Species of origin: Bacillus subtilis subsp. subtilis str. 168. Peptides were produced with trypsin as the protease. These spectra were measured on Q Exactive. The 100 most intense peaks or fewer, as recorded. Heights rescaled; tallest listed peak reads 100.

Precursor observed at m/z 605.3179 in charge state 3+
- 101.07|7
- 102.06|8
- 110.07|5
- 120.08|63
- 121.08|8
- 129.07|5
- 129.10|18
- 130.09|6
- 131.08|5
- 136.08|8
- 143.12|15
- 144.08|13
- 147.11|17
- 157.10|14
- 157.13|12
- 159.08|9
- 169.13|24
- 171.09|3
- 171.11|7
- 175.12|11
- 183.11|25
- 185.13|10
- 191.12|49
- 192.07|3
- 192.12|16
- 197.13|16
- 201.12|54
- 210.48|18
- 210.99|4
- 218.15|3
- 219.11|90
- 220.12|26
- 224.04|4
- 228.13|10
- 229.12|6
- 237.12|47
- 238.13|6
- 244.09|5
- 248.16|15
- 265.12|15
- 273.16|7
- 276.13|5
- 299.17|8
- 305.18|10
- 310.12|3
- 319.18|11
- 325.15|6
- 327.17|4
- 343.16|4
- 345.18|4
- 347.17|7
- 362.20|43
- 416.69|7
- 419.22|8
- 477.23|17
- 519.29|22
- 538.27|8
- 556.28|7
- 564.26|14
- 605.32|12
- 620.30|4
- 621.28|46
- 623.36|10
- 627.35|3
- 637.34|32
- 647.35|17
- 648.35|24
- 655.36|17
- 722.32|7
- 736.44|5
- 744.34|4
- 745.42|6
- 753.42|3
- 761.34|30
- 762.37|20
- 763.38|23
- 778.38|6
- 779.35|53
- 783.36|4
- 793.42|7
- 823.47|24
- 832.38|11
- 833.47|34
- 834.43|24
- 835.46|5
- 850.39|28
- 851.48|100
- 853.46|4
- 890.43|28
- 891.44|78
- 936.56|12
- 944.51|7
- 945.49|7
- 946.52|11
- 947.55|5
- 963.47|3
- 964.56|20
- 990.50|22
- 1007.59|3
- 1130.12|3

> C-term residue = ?
Lysine, written K.

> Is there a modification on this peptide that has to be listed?
Modified: yes (deamidation on N15).

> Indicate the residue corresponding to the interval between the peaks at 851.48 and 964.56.
Gap: 113.08 | Match: leucine or isoleucine (L/I) | Residue mass: 113.08

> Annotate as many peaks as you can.
m/z 101.07: int(AG-CO)
m/z 102.06: a1
m/z 129.07: int(AG)
m/z 129.10: y1-H2O
m/z 130.09: y1-NH3
m/z 131.08: int(GT-CO)
m/z 147.11: y1
m/z 157.13: int(IA-CO)
m/z 159.08: int(GT)
m/z 169.13: int(VP-CO)
m/z 185.13: int(IA)
m/z 197.13: int(VP)
m/z 201.12: a2
m/z 229.12: b2
m/z 248.16: y2
m/z 319.18: b6-H2O++
m/z 325.15: b3-H2O
m/z 343.16: b3
m/z 345.18: y3-NH3
m/z 362.20: y3
m/z 416.69: y9-H2O++
m/z 477.23: y4
m/z 538.27: b5-H2O
m/z 556.28: b5
m/z 564.26: y5
m/z 605.32: precursor+++
m/z 621.28: y6
m/z 637.34: b6-H2O
m/z 655.36: b6
m/z 722.32: y7
m/z 761.34: y8-H2O
m/z 779.35: y8
m/z 793.42: y16++
m/z 823.47: a8
m/z 832.38: y9-H2O
m/z 833.47: b8-H2O
m/z 834.43: b17++
m/z 850.39: y9
m/z 851.48: b8
m/z 936.56: a9
m/z 947.55: b9-NH3
m/z 963.47: y10
m/z 964.56: b9

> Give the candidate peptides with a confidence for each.
EVNGRVPVIAGTGSN[Deamidated]NTK
Confidence: 0.95

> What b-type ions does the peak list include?
b2, b3, b5, b6, b8, b9 and b17.